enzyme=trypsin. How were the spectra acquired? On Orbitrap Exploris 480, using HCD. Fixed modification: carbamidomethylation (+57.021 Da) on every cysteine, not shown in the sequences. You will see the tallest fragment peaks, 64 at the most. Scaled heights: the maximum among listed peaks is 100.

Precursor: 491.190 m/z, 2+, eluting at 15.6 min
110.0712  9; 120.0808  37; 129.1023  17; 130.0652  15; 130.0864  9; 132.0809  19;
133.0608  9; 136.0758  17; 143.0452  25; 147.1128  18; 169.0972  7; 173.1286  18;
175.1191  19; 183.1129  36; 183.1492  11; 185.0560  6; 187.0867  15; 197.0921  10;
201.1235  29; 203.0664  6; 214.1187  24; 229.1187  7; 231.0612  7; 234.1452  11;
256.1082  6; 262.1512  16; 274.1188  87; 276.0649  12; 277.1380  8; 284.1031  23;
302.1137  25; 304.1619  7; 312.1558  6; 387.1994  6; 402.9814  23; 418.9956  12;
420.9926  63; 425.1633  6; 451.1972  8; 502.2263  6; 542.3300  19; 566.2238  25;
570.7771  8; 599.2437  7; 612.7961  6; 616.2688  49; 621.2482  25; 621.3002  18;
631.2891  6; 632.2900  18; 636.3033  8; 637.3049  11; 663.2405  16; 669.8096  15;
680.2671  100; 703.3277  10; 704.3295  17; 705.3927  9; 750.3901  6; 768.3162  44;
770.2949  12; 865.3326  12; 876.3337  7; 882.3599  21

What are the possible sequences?
DWNDM(ox)ER
Assignment confidence: near certain, 99%

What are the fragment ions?
680.2671 y5, 274.1188 a2, 616.2688 y5-CH4SO, 566.2238 y4, 302.1137 b2, 284.1031 b2-H2O, 175.1191 y1, 663.2405 y5-NH3, 451.1972 y3, 304.1619 y2, 425.1633 y6-NH3++, 387.1994 y3-CH4SO, 502.2263 y4-CH4SO

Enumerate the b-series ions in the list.
b2.

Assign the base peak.
Assignment for m/z 680.2671: y5, i.e. the last 5 residues (NDMER), charge 1+.

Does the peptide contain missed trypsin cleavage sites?
None were missed.

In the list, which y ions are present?
y1, y2, y3, y4 and y5.